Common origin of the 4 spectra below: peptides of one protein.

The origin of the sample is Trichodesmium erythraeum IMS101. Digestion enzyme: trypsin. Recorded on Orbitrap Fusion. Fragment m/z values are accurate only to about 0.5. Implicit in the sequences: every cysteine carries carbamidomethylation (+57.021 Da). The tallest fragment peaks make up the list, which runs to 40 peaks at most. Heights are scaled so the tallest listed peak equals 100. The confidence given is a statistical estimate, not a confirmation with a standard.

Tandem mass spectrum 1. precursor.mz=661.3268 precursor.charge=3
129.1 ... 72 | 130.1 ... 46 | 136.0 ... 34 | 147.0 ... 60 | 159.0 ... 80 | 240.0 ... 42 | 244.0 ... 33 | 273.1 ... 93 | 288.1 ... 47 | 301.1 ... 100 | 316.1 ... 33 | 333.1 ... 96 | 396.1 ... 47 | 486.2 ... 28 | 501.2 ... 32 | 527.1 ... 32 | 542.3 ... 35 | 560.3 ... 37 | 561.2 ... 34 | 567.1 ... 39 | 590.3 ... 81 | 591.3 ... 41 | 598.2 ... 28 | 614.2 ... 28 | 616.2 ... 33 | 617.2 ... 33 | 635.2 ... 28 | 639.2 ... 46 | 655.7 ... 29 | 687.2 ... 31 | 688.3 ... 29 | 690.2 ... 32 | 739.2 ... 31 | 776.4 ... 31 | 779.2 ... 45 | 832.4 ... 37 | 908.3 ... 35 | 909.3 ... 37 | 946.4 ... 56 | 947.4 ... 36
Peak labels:
301.1,b2
333.1,y2
273.1,a2
590.3,y5
159.0,W immonium
129.1,y1-H2O
147.0,y1
946.4,y8
779.2,b6
591.3,y5 M+1
832.4,y7
947.4,y8 M+1
908.3,b7
136.0,Y immonium
616.2,b5
501.2,b4
598.2,b5-H2O
Sequence: HYLSDYEKNEITGVWK (confidence 99%)

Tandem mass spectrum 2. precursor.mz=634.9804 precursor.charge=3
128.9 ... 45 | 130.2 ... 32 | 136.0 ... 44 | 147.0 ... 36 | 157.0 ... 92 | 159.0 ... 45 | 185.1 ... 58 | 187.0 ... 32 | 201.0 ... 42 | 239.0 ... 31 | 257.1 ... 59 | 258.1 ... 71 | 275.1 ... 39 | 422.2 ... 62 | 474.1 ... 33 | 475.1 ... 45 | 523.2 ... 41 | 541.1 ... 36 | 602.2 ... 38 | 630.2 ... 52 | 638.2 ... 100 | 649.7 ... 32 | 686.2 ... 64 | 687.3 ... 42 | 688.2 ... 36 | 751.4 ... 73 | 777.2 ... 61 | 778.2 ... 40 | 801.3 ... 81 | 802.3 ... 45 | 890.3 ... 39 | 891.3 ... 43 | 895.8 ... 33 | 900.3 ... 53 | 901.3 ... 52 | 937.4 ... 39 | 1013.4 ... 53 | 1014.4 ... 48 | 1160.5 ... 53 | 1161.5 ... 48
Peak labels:
157.0,a2
801.3,y6
686.2,y5
422.2,y3
257.1,y2-H2O
185.1,b2
1013.4,y8
1160.5,y9
900.3,y7
1161.5,y9 M+1
802.3,y6 M+1
136.0,Y immonium
523.2,y4
275.1,y2
890.3,b7
147.0,y1
895.8,y14++
649.7,y10++
Sequence: IAEYEHFLVDYTFQK (confidence 99%)

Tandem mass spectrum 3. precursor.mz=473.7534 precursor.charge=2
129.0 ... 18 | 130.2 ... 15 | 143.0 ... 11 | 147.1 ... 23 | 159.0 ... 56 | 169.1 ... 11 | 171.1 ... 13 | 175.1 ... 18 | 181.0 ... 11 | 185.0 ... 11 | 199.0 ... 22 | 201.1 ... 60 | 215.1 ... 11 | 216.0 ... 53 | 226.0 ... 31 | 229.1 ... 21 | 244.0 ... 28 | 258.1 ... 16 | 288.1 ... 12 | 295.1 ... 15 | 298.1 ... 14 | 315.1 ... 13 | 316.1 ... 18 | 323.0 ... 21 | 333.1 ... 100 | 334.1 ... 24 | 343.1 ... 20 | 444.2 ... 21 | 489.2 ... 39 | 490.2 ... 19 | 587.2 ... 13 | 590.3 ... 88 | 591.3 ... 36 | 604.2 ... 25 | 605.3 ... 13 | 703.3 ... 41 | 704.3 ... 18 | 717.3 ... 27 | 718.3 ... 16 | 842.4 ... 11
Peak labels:
333.1,y2
590.3,y5
159.0,W immonium
216.0,a2
703.3,y6
489.2,y4
591.3,y5 M+1
226.0,b2-H2O
244.0,b2
147.1,y1
704.3,y6 M+1
129.0,y1-H2O
316.1,y2-NH3
315.1,y2-H2O
Sequence: NEITGVWK (confidence 99%)

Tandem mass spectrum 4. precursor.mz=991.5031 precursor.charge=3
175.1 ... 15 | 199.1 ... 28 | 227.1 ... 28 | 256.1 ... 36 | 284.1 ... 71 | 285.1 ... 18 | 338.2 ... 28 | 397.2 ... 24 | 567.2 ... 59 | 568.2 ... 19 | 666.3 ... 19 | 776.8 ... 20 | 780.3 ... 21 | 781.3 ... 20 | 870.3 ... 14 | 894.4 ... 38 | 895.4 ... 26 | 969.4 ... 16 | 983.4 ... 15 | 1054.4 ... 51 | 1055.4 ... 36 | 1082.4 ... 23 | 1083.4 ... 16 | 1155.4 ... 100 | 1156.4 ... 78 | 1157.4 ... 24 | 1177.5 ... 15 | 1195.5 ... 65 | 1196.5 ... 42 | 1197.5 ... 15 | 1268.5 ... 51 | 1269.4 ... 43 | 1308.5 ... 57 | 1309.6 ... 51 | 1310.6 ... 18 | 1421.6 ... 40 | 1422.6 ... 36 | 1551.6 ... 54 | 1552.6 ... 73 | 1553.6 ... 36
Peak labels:
1155.4,y9
1156.4,y9 M+1
284.1,y4++
1195.5,b11
567.2,y4
1308.5,b12
1551.6,y12
1268.5,y10
1054.4,y8
1309.6,b12 M+1
1269.4,y10 M+1
1196.5,b11 M+1
1421.6,b13
894.4,y7
1055.4,y8 M+1
1422.6,b13 M+1
199.1,a2
227.1,b2
338.2,y2
895.4,y7 M+1
780.3,y6
776.8,y12++
666.3,y5
568.2,y4 M+1
1177.5,b11-H2O
175.1,y1
Sequence: ILVSDIEHSSNLLPWLTCNNVTQYR (confidence 99%)

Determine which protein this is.
Aminotransferase, class V (Tery_0201, Q119Y4).

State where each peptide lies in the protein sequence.
ILVSDIEHSSNLLPWLTCNNVTQYR (122-146), IAEYEHFLVDYTFQK (315-329), HYLSDYEKNEITGVWK (444-459), NEITGVWK (452-459).

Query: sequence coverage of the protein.
Residues covered: 56; residues in the protein: 485; coverage: 12%.